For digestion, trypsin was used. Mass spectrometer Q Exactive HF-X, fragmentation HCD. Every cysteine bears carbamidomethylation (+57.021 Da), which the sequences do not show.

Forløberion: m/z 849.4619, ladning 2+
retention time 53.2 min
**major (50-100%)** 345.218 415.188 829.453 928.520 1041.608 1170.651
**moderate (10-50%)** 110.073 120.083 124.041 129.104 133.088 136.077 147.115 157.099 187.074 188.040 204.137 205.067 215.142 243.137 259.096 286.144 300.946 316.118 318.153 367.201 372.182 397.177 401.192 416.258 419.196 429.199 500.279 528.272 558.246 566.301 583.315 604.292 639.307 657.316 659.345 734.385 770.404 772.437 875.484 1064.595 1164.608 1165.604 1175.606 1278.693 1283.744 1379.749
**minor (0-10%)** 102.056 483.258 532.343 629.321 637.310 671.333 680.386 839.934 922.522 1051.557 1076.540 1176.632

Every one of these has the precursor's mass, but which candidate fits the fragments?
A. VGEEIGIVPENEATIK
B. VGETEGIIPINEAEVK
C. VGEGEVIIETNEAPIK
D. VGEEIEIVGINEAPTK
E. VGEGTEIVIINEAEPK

Option D. Count the b and y ions that match: 7 for A, 3 for B, 3 for C, 15 for D and 3 for E.

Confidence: secure
Explained peaks: 102.056 -> Imm-E | 129.104 -> a2 | 147.115 -> y1 | 157.099 -> b2 | 187.074 -> int(GE) | 215.142 -> int(EI-CO) | 243.137 -> int(EI) | 259.096 -> int(EE) | 286.144 -> b3 | 316.118 -> int(GEE) | 345.218 -> y3 | 372.182 -> int(EEI) | 397.177 -> b4-H2O | 415.188 -> b4 | 416.258 -> y4 | 500.279 -> a5 | 528.272 -> b5 | 629.321 -> a6 | 639.307 -> b6-H2O | 657.316 -> b6 | 659.345 -> y6 | 770.404 -> b7 | 772.437 -> y7 | 829.453 -> y8 | 928.520 -> y9 | 1041.608 -> y10 | 1170.651 -> y11 | 1283.744 -> y12
Apparently also in the isolation window: GM(ox)LTINEELIAQYGK, charge 2, m/z 848.45; its peaks: 204.137 -> y2 | 205.067 -> b2 | 318.153 -> b3 | 367.201 -> y3 | 566.301 -> y5 | 1164.608 -> y10